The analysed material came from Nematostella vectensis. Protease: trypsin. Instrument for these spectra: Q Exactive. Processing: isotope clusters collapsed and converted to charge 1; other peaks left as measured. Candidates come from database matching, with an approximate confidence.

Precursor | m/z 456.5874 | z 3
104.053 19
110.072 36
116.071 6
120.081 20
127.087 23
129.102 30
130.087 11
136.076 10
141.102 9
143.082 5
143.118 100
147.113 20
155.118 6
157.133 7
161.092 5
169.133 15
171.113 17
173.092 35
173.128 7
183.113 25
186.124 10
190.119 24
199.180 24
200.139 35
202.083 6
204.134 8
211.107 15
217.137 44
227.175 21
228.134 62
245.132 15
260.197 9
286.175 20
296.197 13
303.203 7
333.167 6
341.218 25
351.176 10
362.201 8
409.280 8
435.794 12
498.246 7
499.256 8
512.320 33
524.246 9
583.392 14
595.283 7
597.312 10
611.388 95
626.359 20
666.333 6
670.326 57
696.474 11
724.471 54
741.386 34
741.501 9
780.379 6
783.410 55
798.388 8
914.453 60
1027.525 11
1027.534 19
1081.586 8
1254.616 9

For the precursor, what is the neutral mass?
Evaluating 3 × (m/z − 1.00728) gives 1366.740 Da.

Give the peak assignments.
147.113 y1 +K
204.134 y2 +G
362.201 y4 +SA
670.326 y7 +GNH
783.410 y8 +I
914.453 y9 +M
1027.534 y10 +L
228.134 b2 +IN
341.218 b3 +L
129.102 y1-H2O
130.087 y1-NH3
186.124 y2-H2O
173.092 y4-NH3++
211.107 b2-NH3
200.139 a2
104.053 imm. M
110.072 imm. H

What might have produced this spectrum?
INLLMIGNHSAGK
How sure: near certain
Alternative assignments: n/a